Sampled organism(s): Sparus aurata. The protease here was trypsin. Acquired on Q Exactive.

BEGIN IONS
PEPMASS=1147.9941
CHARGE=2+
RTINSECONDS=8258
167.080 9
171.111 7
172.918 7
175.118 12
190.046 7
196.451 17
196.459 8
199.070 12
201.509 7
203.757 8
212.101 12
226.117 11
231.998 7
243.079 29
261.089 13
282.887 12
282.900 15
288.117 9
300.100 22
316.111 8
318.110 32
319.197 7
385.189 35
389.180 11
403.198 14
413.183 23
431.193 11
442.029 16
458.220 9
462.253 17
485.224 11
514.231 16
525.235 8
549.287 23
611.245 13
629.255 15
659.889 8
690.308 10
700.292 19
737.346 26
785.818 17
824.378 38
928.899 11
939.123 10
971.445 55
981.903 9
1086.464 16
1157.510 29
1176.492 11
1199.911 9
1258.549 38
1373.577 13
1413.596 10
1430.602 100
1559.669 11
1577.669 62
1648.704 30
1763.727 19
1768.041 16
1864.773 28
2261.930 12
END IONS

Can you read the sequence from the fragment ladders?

The neutral mass of the precursor (m/z 1147.9941, 2+) is 2293.974 Da.

y ions in order from the C-terminus, measured from water plus a proton (19.018):
y? 462.253: +443.235 = a gap (residues unknown)
y? 549.287: +87.034 = S
y? 737.346: +188.059 = perhaps G + M (order unknown)
y? 824.378: +87.032 = S
y? 971.445: +147.067 = F
y? 1086.464: +115.019 = D
y? 1157.510: +71.046 = A
y? 1258.549: +101.039 = T
y? 1373.577: +115.028 = D
y? 1430.602: +57.025 = G
y? 1577.669: +147.067 = F
y? 1648.704: +71.035 = A
y? 1763.727: +115.023 = D
y? 1864.773: +101.046 = T
End of the y ladder to MH+: 430.21 = a gap (residues unknown)

b series from the N-terminal end, starting value H+ (1.007):
b2 261.089: +260.082 = perhaps E + M (order unknown)
b3 318.110: +57.021 = G
b4 431.193: +113.083 = L/I

These singly charged ions give only part of the sequence: [260.082 Da]GLTDAFGDTADFS[188.059 Da]S[443.235 Da]. Each L may be isoleucine.

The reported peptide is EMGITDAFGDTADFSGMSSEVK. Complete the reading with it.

EM accounts for the 260.082 gap (calc. 260.083).
GM accounts for the 188.059 gap (calc. 188.062).
SEVK accounts for the 443.235 gap (calc. 443.238).
Whole peptide: calculated 2293.972 Da, measured 2293.974.

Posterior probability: 99%
Interpreted peaks: internal GI (171.111), b2-H2O (243.079), b2 (261.089), internal TDA (288.117), b3-H2O (300.100), b3 (318.110), a4 (403.198), b4-H2O (413.183), b4 (431.193), y4 (462.253), b5-H2O (514.231), y5 (549.287), b6-H2O (629.255), b7-H2O (700.292), y7 (737.346), y8 (824.378), y9 (971.445), y10 (1086.464), y11 (1157.510), y12 (1258.549), y13 (1373.577), y14 (1430.602), y15-H2O (1559.669), y15 (1577.669), y16 (1648.704), y17 (1763.727), y18 (1864.773)